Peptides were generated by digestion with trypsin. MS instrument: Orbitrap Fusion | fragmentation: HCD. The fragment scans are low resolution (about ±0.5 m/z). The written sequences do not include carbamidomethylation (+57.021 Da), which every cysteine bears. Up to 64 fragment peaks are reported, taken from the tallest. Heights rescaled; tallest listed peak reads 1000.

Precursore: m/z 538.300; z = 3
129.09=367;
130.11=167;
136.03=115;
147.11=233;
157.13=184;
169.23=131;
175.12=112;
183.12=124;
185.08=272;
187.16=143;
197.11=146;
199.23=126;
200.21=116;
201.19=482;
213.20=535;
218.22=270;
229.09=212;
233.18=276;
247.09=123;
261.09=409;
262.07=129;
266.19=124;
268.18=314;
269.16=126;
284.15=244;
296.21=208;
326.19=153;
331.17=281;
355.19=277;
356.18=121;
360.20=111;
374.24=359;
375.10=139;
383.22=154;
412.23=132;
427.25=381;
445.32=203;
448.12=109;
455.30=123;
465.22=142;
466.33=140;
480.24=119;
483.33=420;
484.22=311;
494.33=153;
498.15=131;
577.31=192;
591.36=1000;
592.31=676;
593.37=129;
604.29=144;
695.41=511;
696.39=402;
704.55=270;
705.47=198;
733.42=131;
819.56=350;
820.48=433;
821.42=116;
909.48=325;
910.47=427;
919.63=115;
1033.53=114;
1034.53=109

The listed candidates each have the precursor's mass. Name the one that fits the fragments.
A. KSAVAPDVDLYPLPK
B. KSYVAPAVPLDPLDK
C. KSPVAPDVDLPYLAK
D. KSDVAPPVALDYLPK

Which one? C, KSPVAPDVDLPYLAK.

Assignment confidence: 99%
Fragment ions:
| m/z | ion |
|---|---|
| 591.36 | y(5) |
| 695.41 | b(7) |
| 201.19 | y(2)-NH3 |
| 483.33 | b(5) |
| 129.09 | y(1)-H2O |
| 819.56 | y(7) |
| 909.48 | b(9) |
| 331.17 | y(3) |
| 218.22 | y(2) |
| 704.55 | y(6) |
| 147.11 | y(1) |
| 296.21 | b(3)-NH3 or y(5)^2+ |
| 157.13 | b(3)^2+ |
| 494.33 | y(4) |
| 412.23 | b(4) |
| 455.30 | b(9)^2+ or a(5) |
| 136.03 | imm(Y) |
| 1033.53 | y(9) |